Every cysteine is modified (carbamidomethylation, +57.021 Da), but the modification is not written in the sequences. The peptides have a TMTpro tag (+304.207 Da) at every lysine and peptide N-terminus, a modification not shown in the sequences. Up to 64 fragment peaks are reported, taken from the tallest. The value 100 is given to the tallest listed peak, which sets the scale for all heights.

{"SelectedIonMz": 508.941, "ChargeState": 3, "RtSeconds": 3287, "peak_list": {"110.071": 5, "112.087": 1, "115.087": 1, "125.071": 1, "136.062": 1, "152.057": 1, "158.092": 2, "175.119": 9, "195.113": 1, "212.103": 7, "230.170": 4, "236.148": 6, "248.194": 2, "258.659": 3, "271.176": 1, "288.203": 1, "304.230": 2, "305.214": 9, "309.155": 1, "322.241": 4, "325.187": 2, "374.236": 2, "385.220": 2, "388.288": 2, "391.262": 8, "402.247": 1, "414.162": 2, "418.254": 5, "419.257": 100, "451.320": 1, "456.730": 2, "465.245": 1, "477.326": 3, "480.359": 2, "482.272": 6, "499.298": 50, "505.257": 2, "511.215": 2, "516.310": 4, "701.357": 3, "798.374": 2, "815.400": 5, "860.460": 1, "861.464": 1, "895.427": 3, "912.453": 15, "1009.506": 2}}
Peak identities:
- 175.119: y1 +R
- 288.203: y2 +L
- 402.247: y3 +N
- 499.298: y4 +P
- 701.357: y6 +SD
- 815.400: y7 +N
- 912.453: y8 +P
- 456.730: y8++
- 1009.506: y9 +P
- 505.257: y9++
- 419.257: b1 +N
- 516.310: b2 +P
- 158.092: y1-NH3
- 271.176: y2-NH3
- 385.220: y3-NH3
- 482.272: y4-NH3
- 798.374: y7-NH3
- 895.427: y8-NH3
- 391.262: a1
- 195.113: int(PP)
- 212.103: int(PN)
- 309.155: int(PPN)
- 325.187: int(PNL)
- 414.162: int(PNSD)
- 511.215: int(PPNSD)
- 112.087: imm(R-NH3)
- 305.214: cleaved tag
Sequences that fit: {"NPPPNSDPNLR": "99%"}
Monoisotopic mass: 1523.8017 Da
Bond coverage: 9 of 10
From protein: Far upstream element-binding protein 3 (FUBP3, Q96I24)
Residues: 393-403
Neutral mass: 1523.801 Da
Order not shown by the fragments: S6-D7

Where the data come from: Species: Homo sapiens. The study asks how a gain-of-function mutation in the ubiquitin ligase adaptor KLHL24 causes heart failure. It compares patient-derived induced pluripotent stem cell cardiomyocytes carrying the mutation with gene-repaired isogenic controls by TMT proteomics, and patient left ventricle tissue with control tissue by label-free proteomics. Digested with trypsin. Setup: Orbitrap Exploris 480, HCD.